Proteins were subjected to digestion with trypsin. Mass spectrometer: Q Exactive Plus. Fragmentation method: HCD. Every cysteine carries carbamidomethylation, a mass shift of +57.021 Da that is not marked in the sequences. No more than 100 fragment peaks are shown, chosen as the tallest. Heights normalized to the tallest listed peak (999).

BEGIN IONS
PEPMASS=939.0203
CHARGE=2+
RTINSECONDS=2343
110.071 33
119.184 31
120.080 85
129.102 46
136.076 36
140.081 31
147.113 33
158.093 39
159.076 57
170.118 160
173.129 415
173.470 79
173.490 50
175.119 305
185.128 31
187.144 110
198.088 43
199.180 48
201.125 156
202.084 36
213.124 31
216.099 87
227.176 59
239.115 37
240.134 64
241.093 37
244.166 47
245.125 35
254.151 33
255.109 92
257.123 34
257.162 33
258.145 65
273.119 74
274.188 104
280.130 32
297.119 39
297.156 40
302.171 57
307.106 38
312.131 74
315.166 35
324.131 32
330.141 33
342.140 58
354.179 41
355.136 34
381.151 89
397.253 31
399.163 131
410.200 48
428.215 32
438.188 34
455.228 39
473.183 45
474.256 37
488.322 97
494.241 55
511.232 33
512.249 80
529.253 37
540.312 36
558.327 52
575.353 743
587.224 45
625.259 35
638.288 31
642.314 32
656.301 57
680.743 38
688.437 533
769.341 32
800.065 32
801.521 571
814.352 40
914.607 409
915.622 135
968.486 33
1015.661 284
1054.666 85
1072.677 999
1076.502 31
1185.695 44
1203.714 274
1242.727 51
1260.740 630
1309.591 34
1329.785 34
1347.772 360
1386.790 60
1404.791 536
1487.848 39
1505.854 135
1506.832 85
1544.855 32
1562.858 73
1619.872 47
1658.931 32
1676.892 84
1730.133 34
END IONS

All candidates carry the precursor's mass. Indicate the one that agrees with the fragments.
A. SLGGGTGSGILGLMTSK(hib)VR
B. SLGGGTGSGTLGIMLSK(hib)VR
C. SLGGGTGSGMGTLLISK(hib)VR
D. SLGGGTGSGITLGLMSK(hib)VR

C
Looking at matched b and y ions, we get 15 for A, 16 for B, 21 for C and 15 for D.

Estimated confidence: good
Explained peaks: 158.093 y1-NH3; 159.076 int(GT); 173.129 a2; 175.119 y1; 198.088 int(GGT-H2O); 199.180 int(LL-CO); 201.125 b2; 202.084 int(GSG); 216.099 int(GGT); 227.176 int(LL); 240.134 b3-H2O; 257.162 y2-NH3; 258.145 b3; 273.119 int(GGGT); 274.188 y2; 297.156 b4-H2O; 302.171 int(SK(hib)); 315.166 b4; 354.179 b5-H2O; 455.228 b6-H2O; 488.322 y3; 512.249 b7-H2O; 558.327 y4-NH3; 575.353 y4; 656.301 b9-H2O; 688.437 y5; 801.521 y6; 914.607 y7; 1015.661 y8; 1054.666 y9-H2O; 1072.677 y9; 1076.502 b13; 1185.695 y10-H2O; 1203.714 y10; 1242.727 y11-H2O; 1260.740 y11; 1347.772 y12; 1386.790 y13-H2O; 1404.791 y13; 1505.854 y14; 1544.855 y15-H2O; 1562.858 y15; 1619.872 y16; 1676.892 y17